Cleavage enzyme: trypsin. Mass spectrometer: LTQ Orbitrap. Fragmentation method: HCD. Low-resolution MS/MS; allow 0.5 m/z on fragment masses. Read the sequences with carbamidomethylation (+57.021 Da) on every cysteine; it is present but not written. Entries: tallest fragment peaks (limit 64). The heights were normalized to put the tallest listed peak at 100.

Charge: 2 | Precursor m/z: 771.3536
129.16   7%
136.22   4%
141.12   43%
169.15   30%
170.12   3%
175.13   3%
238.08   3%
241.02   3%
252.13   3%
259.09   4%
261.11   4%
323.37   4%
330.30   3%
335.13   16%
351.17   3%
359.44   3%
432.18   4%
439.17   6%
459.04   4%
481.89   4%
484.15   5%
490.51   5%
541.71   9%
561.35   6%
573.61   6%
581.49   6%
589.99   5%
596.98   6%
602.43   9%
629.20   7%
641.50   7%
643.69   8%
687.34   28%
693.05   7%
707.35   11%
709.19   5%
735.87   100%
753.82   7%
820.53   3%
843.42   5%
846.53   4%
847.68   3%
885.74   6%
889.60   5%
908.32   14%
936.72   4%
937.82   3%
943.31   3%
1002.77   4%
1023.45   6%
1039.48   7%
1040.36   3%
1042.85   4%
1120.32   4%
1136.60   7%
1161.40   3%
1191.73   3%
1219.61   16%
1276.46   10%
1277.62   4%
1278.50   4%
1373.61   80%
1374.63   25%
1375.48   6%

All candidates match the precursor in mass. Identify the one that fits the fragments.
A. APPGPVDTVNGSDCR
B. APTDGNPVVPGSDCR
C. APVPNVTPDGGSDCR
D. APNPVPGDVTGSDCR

A
Count of matched b and y ions: 12 for A, 7 for B, 7 for C and 9 for D.

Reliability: very high
Matched peaks:
  141.12 a2
  169.15 b2
  175.13 y1
  238.08 a3
  335.13 y2
  432.18 y3-H2O
  687.34 y13++
  707.35 a8
  735.87 y14++
  908.32 y8
  1023.45 y9
  1219.61 y11
  1276.46 y12
  1277.62 y12 iso1
  1373.61 y13
  1374.63 y13 iso1